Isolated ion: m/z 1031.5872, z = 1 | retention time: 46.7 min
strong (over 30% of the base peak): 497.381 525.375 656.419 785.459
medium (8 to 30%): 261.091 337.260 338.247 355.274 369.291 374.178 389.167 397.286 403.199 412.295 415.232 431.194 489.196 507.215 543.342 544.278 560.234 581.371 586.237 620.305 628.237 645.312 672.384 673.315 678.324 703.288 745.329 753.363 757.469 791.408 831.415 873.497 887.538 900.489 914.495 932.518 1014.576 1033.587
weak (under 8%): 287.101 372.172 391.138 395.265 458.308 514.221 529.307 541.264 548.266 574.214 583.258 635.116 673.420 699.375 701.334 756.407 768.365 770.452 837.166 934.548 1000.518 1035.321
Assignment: KIIGIMEEV - 99%
Mods: none
Chemical formula: C46H82N10O14S
Mass error: +6.5 ppm
Bond coverage: 6 of 8
Source protein: DNA mismatch repair protein Msh6 (MSH6, P52701)
Protein positions: 870-878
Observed mass: 1030.580 Da
Order not fixed by the main ion series: K1-I3
Annotation: 525.375 b5, 785.459 b7, 656.419 b6, 497.381 a5, 757.469 a7, 412.295 b4, 355.274 b3, 914.495 b8, 431.194 int. GIME, 1014.576 prec-NH3, 374.178 int. IME, 507.215 y4, 397.286 int. IIGI, 620.305 y5, 489.196 y4-H2O, 395.265 b4-NH3

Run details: Organism of origin: Homo sapiens. Recorded for this sample: material: pancreatic islets; clinical group: non-diabetic donor; treatment: none (untreated); extract: HLA class I-bound peptides (W6/32 immunoprecipitation). No enzymatic digestion preceded the measurement of these peptides. Spectra from timsTOF SCP.